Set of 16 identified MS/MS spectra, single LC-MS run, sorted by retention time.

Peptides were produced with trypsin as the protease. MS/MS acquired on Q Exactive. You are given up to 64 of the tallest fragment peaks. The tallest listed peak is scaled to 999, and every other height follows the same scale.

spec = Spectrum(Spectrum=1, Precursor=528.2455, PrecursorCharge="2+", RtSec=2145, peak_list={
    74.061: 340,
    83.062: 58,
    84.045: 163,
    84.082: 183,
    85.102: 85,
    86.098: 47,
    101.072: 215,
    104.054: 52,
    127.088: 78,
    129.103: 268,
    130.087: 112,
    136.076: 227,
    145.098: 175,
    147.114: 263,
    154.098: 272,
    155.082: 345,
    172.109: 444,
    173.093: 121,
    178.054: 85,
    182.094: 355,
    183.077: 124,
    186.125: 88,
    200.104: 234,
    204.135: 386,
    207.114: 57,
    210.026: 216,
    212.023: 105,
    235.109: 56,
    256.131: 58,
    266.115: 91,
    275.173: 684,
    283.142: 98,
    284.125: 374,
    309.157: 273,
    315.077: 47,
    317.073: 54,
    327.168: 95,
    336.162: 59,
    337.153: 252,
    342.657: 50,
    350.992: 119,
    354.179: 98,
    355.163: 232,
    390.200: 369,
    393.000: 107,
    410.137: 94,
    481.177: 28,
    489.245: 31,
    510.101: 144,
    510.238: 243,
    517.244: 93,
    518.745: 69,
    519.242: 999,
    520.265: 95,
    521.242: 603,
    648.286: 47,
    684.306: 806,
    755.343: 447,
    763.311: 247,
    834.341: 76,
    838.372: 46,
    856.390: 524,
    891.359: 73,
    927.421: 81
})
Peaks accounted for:
519.242  precursor-H2O++
684.306  y6
275.173  y3
521.242  y5
856.390  y8
755.343  y7
172.109  a2
204.135  y2
284.125  b3-NH3
390.200  y4
182.094  b2-H2O
155.082  int(AT-H2O)
74.061  imm T
129.103  y1-H2O
147.114  y1
763.311  b7-H2O
200.104  b2
355.163  b4-NH3
136.076  imm Y
101.072  a1
84.082  imm K-NH3
145.098  int(AT-CO)
84.045  imm Q-NH3
183.077  b2-NH3
173.093  int(AT)
130.087  y1-NH3
354.179  b4-H2O
283.142  b3-H2O
410.137  int(YMD)
517.244  b5-H2O
186.125  y2-H2O
927.421  y9
207.114  int(AY-CO)
235.109  int(AY)
104.054  imm M
342.657  y6++
648.286  b6-H2O
481.177  int(AYMD)
Candidate peptides:
1. QATAYMDAGK - 99%
Backbone bonds with an ion: 9 of 9; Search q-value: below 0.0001

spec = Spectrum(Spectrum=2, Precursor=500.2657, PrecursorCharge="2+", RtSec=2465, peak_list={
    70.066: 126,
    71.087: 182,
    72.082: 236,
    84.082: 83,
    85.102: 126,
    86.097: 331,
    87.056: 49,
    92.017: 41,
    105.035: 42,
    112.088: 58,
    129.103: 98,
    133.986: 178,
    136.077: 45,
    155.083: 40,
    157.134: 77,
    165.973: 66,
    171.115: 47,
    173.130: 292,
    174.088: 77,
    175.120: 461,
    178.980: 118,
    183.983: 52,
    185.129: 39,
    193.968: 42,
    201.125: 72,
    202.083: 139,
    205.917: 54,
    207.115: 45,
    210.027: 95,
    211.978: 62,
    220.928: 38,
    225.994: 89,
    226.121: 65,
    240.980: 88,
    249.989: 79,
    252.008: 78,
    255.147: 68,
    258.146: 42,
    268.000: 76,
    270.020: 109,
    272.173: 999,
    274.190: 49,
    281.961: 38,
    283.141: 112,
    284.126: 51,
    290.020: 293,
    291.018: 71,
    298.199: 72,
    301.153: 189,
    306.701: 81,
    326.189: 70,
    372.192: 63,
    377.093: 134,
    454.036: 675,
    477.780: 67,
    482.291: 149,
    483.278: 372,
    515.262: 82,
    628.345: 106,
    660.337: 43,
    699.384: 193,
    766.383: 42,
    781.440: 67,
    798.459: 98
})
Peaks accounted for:
272.173  y2
175.120  y1
86.097  imm L/I
72.082  imm V
699.384  y7
301.153  b3
202.083  b2
70.066  imm P
283.141  b3-H2O
628.345  y6
798.459  y8
515.262  y5
157.134  int(AL-CO)
174.088  a2
255.147  y2-NH3
372.192  b4
112.088  imm R-NH3
284.126  b3-NH3
87.056  a1
171.115  int(VA)
258.146  int(SVA)
185.129  int(AL)
Candidate peptides:
1. NSVALAGDPR - 99%
Backbone bonds with an ion: 6 of 9; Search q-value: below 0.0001

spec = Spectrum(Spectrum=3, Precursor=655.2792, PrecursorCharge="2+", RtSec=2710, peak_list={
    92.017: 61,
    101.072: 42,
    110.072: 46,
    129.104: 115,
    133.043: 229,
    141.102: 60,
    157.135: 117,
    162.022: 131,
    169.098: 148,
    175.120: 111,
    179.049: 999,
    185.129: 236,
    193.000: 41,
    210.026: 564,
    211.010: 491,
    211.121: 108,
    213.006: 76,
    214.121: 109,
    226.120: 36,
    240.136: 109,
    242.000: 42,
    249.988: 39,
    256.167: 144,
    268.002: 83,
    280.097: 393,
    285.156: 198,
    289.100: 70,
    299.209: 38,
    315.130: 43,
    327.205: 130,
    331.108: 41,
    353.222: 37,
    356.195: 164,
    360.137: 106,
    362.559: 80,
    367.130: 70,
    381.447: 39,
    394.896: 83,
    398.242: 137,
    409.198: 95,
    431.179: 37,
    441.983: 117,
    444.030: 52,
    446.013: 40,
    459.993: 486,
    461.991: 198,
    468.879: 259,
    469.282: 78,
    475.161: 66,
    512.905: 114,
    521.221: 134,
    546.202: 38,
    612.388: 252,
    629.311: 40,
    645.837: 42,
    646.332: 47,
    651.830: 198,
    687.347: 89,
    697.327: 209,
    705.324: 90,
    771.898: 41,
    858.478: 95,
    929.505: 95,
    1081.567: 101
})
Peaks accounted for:
179.049  y1
280.097  y2
185.129  b2
133.043  imm C(cam)
285.156  int(AAAA)
256.167  b3
398.242  b5
327.205  b4
157.135  a2
214.121  int(AAA)
360.137  int(AC[Carbamidomethyl]Q)
469.282  b6
367.130  y3
475.161  int(C[Carbamidomethyl]QAD)
315.130  int(QAD)
101.072  imm Q
629.311  b7
299.209  a4
Candidate peptides:
1. IAAAAAC[Carbamidomethyl]QADSTC[Carbamidomethyl] - 99%
Backbone bonds with an ion: 9 of 12; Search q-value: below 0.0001

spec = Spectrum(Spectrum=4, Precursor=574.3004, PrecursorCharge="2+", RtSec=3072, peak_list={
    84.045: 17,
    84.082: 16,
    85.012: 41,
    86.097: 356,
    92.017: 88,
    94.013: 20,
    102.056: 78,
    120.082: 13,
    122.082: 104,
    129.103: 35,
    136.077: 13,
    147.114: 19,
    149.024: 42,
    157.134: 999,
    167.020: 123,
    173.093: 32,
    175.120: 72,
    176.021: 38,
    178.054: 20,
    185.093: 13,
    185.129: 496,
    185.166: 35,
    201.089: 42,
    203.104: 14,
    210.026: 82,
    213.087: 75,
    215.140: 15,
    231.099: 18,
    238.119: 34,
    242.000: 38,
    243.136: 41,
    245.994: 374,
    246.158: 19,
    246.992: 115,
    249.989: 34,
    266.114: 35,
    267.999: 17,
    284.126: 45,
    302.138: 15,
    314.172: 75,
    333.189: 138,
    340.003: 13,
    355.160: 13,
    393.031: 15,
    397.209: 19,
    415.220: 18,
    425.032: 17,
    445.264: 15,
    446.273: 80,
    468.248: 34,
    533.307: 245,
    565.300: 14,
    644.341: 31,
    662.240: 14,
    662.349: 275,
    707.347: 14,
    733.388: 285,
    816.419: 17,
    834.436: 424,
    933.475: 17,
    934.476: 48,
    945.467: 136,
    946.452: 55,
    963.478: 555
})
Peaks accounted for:
157.134  a2
963.478  y9
185.129  b2
834.436  y8
86.097  imm L/I
733.388  y7
662.349  y6
533.307  y5
333.189  y3
945.467  y9-H2O
446.273  y4
102.056  imm E
314.172  b3
213.087  int(ET-H2O)
175.120  y1
946.452  y9-NH3
284.126  int(ETA-H2O)
201.089  int(AE)
243.136  int(IE)
468.248  b5-H2O
173.093  int(TA)
644.341  y6-H2O
397.209  b4-H2O
246.158  y2
415.220  b4
231.099  int(ET)
816.419  y8-H2O
84.045  imm E-H2O
215.140  int(IE-CO)
302.138  int(ETA)
203.104  int(ET-CO)
565.300  precursor-H2O++
Candidate peptides:
1. AIETAESLSAR - 99%
Backbone bonds with an ion: 9 of 10; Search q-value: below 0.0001

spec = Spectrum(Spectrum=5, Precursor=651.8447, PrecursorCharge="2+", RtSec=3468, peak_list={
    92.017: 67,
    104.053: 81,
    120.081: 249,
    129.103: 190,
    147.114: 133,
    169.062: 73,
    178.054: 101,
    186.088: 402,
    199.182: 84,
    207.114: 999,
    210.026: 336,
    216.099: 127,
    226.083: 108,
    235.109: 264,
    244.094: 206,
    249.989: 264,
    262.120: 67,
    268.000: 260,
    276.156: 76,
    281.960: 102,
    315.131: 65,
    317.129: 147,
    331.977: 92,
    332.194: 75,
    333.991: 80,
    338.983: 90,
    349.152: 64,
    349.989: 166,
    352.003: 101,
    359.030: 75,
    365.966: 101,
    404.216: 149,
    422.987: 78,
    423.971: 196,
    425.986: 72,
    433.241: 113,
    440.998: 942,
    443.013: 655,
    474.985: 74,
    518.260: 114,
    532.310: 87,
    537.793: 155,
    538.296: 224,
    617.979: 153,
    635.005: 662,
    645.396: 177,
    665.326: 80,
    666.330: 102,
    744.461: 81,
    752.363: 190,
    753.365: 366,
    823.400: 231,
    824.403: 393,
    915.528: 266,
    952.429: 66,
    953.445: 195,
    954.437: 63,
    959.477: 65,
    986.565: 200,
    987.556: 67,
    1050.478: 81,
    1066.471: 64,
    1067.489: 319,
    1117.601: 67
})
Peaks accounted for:
186.088  b2
915.528  y10
986.565  y11
129.103  y1-H2O
645.396  y7
317.129  b3
147.114  y1
433.241  y5
532.310  y6
104.053  imm M
744.461  y8
332.194  y4
169.062  b2-NH3
1117.601  y12
Candidate peptides:
1. ANMAGNVLVTGGAK - 99%
Backbone bonds with an ion: 9 of 13; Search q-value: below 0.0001
Another precursor seems to contribute: SFNEASFNGAEK/2 at m/z 650.79, with b2 235.109, y2 276.156, b3 349.152, y4 404.216, y5 518.260, y6 665.326, y7 752.363, y8 823.400

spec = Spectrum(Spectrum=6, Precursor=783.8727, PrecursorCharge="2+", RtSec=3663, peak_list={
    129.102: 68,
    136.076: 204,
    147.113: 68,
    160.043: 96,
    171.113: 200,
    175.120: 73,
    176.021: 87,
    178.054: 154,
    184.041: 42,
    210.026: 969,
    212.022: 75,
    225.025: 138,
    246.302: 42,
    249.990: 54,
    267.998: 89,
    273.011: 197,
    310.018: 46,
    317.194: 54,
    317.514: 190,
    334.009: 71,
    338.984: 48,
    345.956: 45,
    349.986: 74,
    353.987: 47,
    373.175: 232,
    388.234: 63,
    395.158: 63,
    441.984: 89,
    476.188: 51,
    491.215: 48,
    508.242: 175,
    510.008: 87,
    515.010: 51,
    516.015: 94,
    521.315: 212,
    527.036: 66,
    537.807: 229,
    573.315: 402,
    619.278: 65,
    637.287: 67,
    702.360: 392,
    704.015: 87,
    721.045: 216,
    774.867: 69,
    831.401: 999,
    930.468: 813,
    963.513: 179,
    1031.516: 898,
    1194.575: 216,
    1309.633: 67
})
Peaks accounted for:
831.401  y8
1031.516  y10
930.468  y9
573.315  y6
702.360  y7
373.175  b4
1194.575  y11
136.076  imm Y
171.113  b2
175.120  y1
774.867  precursor-H2O++
637.287  b6
619.278  b6-H2O
388.234  y4
317.194  y3
Candidate peptides:
1. LGSDYTVEEGQAAAR - 99%
Backbone bonds with an ion: 10 of 14; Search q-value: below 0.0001

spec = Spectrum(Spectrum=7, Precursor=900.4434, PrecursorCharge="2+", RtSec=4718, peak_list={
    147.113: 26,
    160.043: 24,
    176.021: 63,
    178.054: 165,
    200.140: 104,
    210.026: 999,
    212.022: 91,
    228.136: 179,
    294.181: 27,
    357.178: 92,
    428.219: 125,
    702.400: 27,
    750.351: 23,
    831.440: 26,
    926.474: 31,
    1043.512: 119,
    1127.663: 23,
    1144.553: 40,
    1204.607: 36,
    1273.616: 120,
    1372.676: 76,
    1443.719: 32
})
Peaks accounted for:
228.136  b2
428.219  b4
1273.616  y11
1043.512  y9
200.140  a2
357.178  b3
1372.676  y12
1144.553  y10
1443.719  y13
702.400  y6
294.181  y2
831.440  y7
147.113  y1
Candidate peptides:
1. NLEAVETPDEHTAVFK - 99%
Backbone bonds with an ion: 10 of 15; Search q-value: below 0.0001

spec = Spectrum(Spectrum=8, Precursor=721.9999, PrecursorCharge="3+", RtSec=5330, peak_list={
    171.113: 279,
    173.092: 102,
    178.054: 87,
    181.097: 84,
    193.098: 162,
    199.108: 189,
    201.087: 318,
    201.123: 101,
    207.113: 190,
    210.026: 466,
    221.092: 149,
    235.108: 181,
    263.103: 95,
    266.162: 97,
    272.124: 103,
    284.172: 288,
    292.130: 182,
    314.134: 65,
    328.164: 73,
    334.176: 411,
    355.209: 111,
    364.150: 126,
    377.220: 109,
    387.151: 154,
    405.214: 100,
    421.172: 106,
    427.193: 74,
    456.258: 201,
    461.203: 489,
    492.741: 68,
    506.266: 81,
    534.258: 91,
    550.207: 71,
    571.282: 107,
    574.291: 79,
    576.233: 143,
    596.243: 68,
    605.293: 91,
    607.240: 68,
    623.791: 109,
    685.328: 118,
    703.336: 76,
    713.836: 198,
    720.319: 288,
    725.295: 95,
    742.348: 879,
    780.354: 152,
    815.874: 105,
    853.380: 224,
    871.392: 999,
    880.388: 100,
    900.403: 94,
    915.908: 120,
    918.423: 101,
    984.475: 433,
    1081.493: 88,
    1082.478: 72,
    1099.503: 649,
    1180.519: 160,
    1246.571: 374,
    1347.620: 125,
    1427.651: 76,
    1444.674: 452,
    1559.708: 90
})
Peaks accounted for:
871.392  y8
742.348  y7
1099.503  y10
461.203  int(DPTF)
1444.674  y13
984.475  y9
334.176  b3
1246.571  y11
201.087  int(AE)
284.172  y2
720.319  b7
171.113  b2
853.380  y8-H2O
456.258  y4
713.836  y13-H2O++
207.113  int(YA-CO)
199.108  int(PT)
292.130  int(GYA)
235.108  int(YA)
193.098  int(GY-CO)
1180.519  b11
387.151  int(AEAD)
780.354  y14++
221.092  int(GY)
364.150  int(YAE)
1347.620  y12
915.908  y17++
685.328  y6
355.209  y3
623.791  y11++
377.220  a4
571.282  y5
421.172  int(GYAE)
815.874  y15++
272.124  int(AEA)
173.092  int(TA)
918.423  b9
405.214  b4
880.388  y16++
266.162  y2-H2O
263.103  int(FD)
900.403  b9-H2O
534.258  b5
605.293  b6
1559.708  y14
1081.493  y10-H2O
181.097  int(PT-H2O)
574.291  int(PTFDI)
1427.651  y13-NH3
703.336  int(PTFDIE)
427.193  y8-H2O++
1082.478  y10-NH3
492.741  y9++
314.134  int(DPT)
Candidate peptides:
1. LGYAEADPTFDIEGNDTAHK - 99%
Backbone bonds with an ion: 17 of 19; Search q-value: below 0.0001

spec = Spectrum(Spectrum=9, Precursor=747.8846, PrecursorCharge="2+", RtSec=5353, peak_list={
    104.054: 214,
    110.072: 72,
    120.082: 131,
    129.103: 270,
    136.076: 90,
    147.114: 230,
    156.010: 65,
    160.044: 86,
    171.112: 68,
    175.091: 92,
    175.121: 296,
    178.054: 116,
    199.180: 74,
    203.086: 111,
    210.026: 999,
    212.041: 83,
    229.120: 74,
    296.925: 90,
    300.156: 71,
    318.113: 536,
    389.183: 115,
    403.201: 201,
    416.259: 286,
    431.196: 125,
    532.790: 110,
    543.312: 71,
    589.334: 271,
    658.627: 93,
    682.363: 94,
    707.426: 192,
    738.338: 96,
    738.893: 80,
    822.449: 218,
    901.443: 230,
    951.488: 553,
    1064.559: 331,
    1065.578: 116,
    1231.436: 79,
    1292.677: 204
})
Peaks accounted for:
951.488  y8
318.113  b3
1064.559  y9
175.121  y1
416.259  y4
589.334  y10++
822.449  y7
104.054  imm M
1292.677  y11
403.201  a4
707.426  y6
431.196  b4
203.086  b2
532.790  y9++
682.363  y12++
175.091  a2
136.076  imm Y
738.893  precursor-H2O++
229.120  int(DL)
300.156  int(ADL)
171.112  int(GI)
Candidate peptides:
1. MADLLEDKYGIAR - 99%
Backbone bonds with an ion: 9 of 12; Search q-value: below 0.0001

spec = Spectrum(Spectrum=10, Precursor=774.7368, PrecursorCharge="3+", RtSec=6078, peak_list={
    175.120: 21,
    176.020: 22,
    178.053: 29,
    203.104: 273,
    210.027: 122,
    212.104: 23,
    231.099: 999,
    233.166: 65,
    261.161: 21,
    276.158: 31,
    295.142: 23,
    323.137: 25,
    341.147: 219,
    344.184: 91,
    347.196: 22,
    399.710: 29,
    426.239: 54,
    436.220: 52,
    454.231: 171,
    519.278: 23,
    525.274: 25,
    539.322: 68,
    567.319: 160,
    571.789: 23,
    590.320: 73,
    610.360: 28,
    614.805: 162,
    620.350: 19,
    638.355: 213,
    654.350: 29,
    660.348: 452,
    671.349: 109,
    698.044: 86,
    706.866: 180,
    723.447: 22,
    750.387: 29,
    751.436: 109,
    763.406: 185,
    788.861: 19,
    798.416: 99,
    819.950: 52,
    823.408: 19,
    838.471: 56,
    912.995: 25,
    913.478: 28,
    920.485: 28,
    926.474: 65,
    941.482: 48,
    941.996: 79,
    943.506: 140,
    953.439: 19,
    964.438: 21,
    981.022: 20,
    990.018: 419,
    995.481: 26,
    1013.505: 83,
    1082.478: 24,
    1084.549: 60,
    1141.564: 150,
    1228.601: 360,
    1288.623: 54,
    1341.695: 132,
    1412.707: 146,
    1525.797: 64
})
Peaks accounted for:
231.099  b2
660.348  y22+++
990.018  y22++
1228.601  y14
203.104  a2
341.147  int(PGGE)
763.406  y17++
706.866  y16++
454.231  int(PGGEL)
614.805  y14++
567.319  int(PGGELL)
1141.564  y13
1412.707  y16
1341.695  y15
671.349  y15++
798.416  y8
344.184  b3
698.044  y23+++
1013.505  y11
590.320  y6
926.474  y10
1525.797  y17
1084.549  y12
819.950  y18++
941.482  y21++
276.158  y2
399.710  y8++
995.481  y11-H2O
912.995  y20++
519.278  y5
212.104  int(PGG)
347.196  y3
981.022  y22-H2O++
Candidate peptides:
1. TELPGGELLAISGASGAHAATAAEK - 99%
Backbone bonds with an ion: 18 of 24; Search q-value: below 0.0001

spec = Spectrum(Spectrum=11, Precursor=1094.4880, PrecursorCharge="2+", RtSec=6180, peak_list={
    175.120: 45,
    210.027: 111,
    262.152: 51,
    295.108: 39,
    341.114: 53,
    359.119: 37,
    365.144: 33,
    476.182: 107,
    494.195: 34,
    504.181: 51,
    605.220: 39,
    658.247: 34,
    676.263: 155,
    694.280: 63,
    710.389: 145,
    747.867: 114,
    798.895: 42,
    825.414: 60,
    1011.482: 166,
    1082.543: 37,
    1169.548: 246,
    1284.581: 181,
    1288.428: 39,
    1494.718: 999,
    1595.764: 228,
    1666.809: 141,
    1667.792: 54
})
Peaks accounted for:
1494.718  y14
1169.548  y11
1595.764  y15
1284.581  y12
1011.482  y9
676.263  b7-H2O
710.389  y6
1666.809  y16
747.867  y14++
694.280  b7
825.414  y7
341.114  b4-H2O
262.152  y2
504.181  b5-H2O
175.120  y1
359.119  b4
Candidate peptides:
1. EDGGYATPLDSAGEDATYISR - 99%
Backbone bonds with an ion: 11 of 20; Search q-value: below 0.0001

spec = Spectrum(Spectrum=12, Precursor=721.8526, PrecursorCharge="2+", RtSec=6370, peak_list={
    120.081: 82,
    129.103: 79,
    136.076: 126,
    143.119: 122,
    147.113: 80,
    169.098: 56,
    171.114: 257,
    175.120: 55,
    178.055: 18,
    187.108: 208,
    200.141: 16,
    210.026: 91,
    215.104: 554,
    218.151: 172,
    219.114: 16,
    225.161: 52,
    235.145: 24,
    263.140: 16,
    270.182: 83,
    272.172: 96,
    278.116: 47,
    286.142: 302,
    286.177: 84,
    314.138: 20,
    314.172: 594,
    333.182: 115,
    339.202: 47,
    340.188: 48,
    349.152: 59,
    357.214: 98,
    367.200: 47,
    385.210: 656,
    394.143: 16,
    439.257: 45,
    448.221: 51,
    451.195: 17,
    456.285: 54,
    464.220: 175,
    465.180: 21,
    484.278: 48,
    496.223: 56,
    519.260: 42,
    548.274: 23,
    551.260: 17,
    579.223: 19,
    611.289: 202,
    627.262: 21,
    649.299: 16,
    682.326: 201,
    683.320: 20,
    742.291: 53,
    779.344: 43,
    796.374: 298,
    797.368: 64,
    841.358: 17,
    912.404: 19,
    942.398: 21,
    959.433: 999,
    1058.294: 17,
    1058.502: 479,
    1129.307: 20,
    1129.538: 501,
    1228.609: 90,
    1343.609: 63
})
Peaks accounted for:
959.433  y8
385.210  b4
314.172  b3
215.104  b2
1129.538  y10
1058.502  y9
286.142  int(DVA)
796.374  y7
171.114  int(VA)
187.108  a2
611.289  y5
682.326  y6
464.220  y4
218.151  y2
136.076  imm Y
143.119  int(VA-CO)
333.182  y3
357.214  a4
1228.609  y11
286.177  a3
270.182  int(VAV)
120.081  imm F
147.113  y1
129.103  y1-H2O
349.152  int(YNA)
496.223  int(YNAF)
456.285  a5
448.221  int(AVYN)
484.278  b5
367.200  b4-H2O
278.116  int(YN)
779.344  y7-NH3
235.145  int(VY-CO)
465.180  int(AFMD)
200.141  y2-H2O
219.114  int(AF)
263.140  int(VY)
394.143  int(FMD)
Candidate peptides:
1. VDVAVYNAFMDAK - 99%
Backbone bonds with an ion: 11 of 12; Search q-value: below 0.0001

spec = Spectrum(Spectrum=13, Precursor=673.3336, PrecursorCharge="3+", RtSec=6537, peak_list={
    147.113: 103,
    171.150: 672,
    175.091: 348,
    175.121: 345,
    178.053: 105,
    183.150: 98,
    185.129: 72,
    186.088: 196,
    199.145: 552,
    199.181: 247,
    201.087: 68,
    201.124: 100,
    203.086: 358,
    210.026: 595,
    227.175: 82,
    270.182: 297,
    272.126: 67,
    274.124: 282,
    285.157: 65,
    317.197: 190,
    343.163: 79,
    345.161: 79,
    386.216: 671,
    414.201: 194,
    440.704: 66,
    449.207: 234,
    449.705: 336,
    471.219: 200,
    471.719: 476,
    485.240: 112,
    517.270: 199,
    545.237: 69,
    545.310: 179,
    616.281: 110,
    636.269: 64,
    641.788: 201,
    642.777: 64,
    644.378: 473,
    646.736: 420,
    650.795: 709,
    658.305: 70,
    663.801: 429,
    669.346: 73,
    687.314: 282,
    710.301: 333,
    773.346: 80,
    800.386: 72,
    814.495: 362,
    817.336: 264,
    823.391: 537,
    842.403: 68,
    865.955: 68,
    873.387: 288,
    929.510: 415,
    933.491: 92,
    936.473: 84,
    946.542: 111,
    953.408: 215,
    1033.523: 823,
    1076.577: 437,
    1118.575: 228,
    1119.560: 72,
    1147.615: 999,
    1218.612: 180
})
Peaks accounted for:
1033.523  y9
823.391  y7
203.086  b2
175.091  a2
710.301  y6
274.124  b3
687.314  b8
449.207  y4-NH3
517.270  y9++
1218.612  y11
616.281  b7
147.113  y1
936.473  y8
345.161  b4
343.163  int(AAAE)
669.346  int(PLLDET)
800.386  b9
545.237  b6
272.126  int(AAE)
Candidate peptides:
1. AMAAAEAAIANPLLDETSMK - 99%
Backbone bonds with an ion: 12 of 19; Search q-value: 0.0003

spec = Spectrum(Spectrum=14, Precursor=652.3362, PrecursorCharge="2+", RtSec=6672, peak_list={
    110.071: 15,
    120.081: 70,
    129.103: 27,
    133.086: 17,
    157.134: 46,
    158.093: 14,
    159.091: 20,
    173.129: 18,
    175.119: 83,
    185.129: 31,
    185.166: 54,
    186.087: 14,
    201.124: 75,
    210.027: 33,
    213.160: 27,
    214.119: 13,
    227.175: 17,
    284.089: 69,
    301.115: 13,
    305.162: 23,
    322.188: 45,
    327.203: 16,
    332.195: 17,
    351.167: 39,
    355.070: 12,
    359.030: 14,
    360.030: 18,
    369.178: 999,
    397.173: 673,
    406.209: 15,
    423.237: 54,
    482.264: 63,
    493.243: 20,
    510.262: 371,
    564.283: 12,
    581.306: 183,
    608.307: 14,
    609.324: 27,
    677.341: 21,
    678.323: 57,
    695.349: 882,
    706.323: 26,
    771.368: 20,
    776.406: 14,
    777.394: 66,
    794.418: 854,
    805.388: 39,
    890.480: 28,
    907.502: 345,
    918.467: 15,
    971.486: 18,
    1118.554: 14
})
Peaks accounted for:
369.178  a4
695.349  y6
397.173  b4
510.262  b5
907.502  y8
581.306  y5
175.119  y1
120.081  imm F
284.089  b3
777.394  y7-NH3
482.264  a5
678.323  y6-NH3
185.166  int(LV-CO)
423.237  y3
322.188  y2
890.480  y8-NH3
609.324  b6
213.160  int(LV)
305.162  y2-NH3
677.341  y6-H2O
493.243  y4-NH3
227.175  int(IL)
327.203  int(LVN)
406.209  y3-NH3
158.093  y1-NH3
186.087  int(NA)
214.119  int(VN)
564.283  y5-NH3
Candidate peptides:
1. [Gln->pyro-Glu]-QGDILVNASTFR - 99%
Backbone bonds with an ion: 8 of 11; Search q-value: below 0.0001

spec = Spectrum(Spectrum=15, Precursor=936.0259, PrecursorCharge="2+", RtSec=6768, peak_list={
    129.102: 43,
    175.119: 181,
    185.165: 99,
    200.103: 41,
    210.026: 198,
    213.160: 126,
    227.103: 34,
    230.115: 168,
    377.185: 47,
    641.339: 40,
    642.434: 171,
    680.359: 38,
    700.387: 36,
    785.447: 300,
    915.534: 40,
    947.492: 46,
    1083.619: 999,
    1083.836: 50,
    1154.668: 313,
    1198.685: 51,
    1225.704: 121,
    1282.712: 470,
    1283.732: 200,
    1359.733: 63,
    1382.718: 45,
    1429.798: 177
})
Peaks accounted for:
1083.619  y11
1282.712  y14
1154.668  y12
175.119  y1
1429.798  y15
642.434  y6
230.115  int(TQ)
213.160  b2
1225.704  y13
185.165  a2
377.185  int(TQF)
1382.718  b15-NH3
200.103  int(GAA)
915.534  y9
Candidate peptides:
1. LVTQFGAAPASADGLLALR - 99%
Backbone bonds with an ion: 9 of 18; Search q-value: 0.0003

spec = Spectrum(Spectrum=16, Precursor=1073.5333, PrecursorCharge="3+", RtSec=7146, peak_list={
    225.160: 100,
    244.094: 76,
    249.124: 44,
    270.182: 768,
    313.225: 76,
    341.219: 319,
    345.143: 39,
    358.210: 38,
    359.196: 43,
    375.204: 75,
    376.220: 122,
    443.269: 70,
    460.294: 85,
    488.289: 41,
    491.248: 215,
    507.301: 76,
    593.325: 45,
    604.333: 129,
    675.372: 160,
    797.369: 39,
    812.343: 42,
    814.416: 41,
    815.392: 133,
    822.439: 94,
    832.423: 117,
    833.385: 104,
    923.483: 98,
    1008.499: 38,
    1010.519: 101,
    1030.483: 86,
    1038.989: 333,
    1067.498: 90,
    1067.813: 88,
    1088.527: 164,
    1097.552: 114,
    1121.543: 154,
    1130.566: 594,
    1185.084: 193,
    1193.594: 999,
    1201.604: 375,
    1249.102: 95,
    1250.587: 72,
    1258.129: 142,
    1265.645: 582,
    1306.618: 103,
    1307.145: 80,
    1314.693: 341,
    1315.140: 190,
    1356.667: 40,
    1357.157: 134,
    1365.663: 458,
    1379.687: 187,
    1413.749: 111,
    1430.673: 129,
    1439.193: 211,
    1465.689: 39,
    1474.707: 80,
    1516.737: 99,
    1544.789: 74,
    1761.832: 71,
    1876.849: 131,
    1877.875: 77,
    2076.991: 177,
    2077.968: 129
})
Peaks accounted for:
1193.594  y22++
270.182  b3
1265.645  y12
1365.663  y25++
1038.989  y19++
341.219  b4
491.248  y4
1439.193  y26++
1185.084  y22-NH3++
1315.140  y24++
1379.687  y13
2076.991  y19
1088.527  y20++
675.372  y6
1357.157  y25-NH3++
815.392  b8-NH3
1876.849  y17
604.333  y5
1430.673  y26-NH3++
376.220  y3
832.423  b8
1097.552  y10
1306.618  y24-NH3++
1010.519  y9
1516.737  y14
923.483  y8
1249.102  y23-H2O++
822.439  y7
1030.483  y19-NH3++
460.294  a5
1474.707  y27++
313.225  a4
244.094  int(NE)
1761.832  y16
249.124  int(FT)
359.196  y3-NH3
814.416  b8-H2O
488.289  b5
1356.667  y25-H2O++
345.143  int(TNE)
358.210  y3-H2O
Candidate peptides:
1. GVLAFTNEPLVSIDMNHNPASSTFALDQTK isolated at M+1 - 90%
Backbone bonds with an ion: 20 of 29